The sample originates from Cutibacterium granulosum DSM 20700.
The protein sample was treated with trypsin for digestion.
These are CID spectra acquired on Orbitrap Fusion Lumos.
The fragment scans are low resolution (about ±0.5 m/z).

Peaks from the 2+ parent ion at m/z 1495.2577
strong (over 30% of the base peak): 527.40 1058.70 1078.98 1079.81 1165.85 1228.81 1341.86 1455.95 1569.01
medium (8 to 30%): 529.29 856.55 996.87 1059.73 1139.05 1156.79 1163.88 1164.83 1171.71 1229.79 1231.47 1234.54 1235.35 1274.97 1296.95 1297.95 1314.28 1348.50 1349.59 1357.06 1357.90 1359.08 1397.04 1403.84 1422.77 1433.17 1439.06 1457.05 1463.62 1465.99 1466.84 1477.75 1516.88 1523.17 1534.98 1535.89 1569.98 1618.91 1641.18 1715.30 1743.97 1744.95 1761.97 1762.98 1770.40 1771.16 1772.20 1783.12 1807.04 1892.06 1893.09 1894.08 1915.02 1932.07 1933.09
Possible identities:
1. SGAIISMPGMM(ox)DTILNLGISDETVPAIAR (55%)
2. SGAIISMPGM(ox)MDTILNLGISDETVPAIAR (35%)
Observed mass: 2988.501 Da
Ion assignments (first sequence): 527.40 (y(5)), 529.29 (b(6)), 856.55 (y(8)), 1058.70 (y(10)), 1059.73 (y(10) iso1), 1165.85 (y(22)(2+)), 1171.71 (y(11)), 1228.81 (y(12)), 1229.79 (y(12) iso1), 1231.47 (y(23)(2+)), 1274.97 (y(24)(2+)), 1341.86 (y(13)), 1403.84 (b(14)-H2O), 1455.95 (y(14)), 1457.05 (y(14) iso1), 1516.88 (b(15)-H2O), 1534.98 (b(15)), 1535.89 (b(15) iso1), 1569.01 (y(15)), 1569.98 (y(15) iso1), 1743.97 (b(17)-H2O), 1761.97 (b(17)), 1762.98 (b(17) iso1), 1783.12 (y(17)), 1915.02 (b(19)-NH3), 1932.07 (b(19)), 1933.09 (b(19) iso1)